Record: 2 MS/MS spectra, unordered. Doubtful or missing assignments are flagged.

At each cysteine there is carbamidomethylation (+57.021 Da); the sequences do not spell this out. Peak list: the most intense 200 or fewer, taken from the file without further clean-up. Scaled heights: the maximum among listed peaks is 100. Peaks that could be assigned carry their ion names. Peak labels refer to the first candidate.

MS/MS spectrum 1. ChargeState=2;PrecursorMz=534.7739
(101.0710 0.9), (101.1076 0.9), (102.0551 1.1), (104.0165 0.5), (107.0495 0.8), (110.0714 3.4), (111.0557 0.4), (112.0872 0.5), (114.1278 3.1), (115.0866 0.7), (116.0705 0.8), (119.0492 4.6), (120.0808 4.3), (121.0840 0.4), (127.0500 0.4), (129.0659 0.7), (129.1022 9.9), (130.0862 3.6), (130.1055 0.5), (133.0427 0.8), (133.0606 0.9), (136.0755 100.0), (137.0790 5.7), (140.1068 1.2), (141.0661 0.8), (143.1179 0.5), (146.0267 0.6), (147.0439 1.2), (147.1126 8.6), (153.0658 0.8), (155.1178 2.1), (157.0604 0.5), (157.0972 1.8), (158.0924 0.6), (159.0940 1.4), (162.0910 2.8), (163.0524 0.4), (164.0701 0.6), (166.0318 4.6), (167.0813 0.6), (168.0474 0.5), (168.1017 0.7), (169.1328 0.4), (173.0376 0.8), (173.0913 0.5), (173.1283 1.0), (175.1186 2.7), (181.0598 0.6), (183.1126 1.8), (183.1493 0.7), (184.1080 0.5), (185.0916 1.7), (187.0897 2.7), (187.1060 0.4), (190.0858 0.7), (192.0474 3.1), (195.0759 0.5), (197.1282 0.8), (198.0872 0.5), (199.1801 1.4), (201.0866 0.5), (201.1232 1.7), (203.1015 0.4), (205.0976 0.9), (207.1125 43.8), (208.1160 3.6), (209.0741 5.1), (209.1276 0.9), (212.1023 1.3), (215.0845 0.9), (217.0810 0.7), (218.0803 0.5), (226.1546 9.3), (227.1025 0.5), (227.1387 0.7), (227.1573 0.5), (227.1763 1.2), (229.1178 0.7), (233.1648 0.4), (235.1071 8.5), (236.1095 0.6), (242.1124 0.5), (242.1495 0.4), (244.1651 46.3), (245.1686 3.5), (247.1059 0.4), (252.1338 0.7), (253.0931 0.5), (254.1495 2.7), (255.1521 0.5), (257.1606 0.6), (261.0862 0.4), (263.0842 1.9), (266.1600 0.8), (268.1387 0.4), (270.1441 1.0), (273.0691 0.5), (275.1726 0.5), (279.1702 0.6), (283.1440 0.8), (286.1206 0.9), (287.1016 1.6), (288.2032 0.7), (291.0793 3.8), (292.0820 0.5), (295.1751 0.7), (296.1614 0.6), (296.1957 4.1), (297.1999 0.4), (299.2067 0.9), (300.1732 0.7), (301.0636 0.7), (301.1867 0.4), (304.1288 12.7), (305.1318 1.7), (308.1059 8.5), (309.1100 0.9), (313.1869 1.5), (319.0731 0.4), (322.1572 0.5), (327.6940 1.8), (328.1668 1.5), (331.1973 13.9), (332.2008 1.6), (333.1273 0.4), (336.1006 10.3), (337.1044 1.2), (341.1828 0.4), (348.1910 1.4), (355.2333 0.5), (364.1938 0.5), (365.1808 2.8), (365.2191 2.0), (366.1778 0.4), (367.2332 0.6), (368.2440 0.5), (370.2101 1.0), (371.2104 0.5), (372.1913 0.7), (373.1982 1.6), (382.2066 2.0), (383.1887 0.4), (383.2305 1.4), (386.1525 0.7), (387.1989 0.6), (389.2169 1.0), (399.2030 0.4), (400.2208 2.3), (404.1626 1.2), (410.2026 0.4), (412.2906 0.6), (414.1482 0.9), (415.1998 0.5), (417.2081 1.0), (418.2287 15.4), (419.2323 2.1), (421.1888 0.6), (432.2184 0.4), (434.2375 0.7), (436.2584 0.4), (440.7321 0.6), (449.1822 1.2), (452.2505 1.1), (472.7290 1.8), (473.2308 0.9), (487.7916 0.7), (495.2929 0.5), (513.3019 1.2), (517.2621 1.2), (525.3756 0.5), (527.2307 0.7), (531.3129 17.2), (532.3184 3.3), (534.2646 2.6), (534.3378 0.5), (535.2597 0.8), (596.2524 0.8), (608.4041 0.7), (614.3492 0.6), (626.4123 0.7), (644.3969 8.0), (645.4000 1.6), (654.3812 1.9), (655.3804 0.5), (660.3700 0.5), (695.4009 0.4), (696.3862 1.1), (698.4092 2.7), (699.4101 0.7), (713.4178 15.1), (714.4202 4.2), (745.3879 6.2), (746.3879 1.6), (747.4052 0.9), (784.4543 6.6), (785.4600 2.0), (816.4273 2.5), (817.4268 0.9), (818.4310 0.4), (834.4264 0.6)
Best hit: no peptide assigned

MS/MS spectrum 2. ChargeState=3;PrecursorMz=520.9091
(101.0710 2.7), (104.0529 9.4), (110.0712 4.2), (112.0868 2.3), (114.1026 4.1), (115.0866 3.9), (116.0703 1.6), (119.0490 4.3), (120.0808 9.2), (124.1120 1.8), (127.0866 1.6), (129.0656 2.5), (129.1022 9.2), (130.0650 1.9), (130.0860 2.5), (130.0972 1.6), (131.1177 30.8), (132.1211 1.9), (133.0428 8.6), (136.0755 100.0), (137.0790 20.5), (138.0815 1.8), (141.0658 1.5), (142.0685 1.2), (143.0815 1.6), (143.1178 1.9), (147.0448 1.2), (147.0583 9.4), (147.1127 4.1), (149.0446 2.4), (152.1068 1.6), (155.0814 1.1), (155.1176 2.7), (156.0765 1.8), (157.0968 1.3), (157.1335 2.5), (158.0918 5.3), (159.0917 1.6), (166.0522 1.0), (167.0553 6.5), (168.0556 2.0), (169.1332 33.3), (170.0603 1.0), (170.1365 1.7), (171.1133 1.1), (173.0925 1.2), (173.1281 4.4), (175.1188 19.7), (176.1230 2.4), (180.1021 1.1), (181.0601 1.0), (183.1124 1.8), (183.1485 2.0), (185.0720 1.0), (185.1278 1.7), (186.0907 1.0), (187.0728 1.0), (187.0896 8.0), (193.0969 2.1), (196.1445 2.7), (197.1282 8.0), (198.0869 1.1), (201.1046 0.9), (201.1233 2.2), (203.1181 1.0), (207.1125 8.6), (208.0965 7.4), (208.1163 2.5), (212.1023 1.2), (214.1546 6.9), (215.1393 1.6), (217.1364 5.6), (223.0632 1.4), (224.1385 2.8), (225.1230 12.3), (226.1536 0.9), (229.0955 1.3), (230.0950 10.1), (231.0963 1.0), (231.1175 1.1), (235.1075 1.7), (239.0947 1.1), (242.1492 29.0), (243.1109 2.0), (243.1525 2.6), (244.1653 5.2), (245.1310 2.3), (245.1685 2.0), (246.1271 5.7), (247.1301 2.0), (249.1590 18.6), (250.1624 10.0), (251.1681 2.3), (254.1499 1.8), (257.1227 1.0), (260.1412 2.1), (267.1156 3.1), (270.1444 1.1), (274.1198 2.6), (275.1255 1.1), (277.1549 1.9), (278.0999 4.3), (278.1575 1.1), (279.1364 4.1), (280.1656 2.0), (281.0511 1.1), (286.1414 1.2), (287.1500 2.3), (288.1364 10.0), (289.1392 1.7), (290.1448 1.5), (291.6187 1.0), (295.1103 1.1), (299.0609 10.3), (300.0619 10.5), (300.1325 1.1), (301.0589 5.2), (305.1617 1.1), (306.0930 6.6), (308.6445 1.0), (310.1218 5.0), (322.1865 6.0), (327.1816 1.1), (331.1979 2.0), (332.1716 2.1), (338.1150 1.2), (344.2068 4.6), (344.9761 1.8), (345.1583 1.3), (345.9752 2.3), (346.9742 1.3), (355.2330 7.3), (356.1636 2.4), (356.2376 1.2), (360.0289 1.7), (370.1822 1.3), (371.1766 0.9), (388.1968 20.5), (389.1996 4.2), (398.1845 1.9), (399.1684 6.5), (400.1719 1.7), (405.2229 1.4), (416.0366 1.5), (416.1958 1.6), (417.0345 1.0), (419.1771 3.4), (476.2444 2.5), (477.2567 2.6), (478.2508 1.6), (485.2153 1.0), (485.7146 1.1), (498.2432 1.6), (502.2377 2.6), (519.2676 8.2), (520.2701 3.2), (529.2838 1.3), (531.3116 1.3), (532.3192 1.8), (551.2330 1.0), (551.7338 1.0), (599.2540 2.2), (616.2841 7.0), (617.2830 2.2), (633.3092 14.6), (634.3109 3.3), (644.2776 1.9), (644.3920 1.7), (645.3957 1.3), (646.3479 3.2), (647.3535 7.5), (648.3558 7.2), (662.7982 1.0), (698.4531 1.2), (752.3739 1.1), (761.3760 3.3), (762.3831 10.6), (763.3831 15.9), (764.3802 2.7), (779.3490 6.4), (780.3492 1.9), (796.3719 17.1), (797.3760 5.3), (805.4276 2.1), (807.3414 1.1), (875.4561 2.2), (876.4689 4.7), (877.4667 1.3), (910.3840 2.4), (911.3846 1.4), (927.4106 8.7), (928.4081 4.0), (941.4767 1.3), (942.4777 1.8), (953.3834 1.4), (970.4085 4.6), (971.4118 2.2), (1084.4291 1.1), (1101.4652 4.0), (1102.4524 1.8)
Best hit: not identified

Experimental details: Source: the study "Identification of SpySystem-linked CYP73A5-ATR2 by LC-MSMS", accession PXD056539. Species sampled: Escherichia coli. E. coli BL21(DE3) expressing SpyCatcher-CYP73A5 and ATR2-SpyTag induced 12 h with IPTG; SDS-PAGE band excised, reduced, alkylated, in-gel trypsin digested; peptides analysed by LC-MS/MS on Q Exactive. Experimental condition: strain: BL21(DE3); material: SDS-PAGE gel band of cell lysate; genotype: expression of SpyCatcher-CYP73A5 and ATR2-SpyTag heterodimer; treatment: IPTG induction 0.1 mM; time: 12 h after induction; medium: LB with kanamycin; extract: in-gel trypsin digest. The proteins had been digested by trypsin. The instrument was Q Exactive.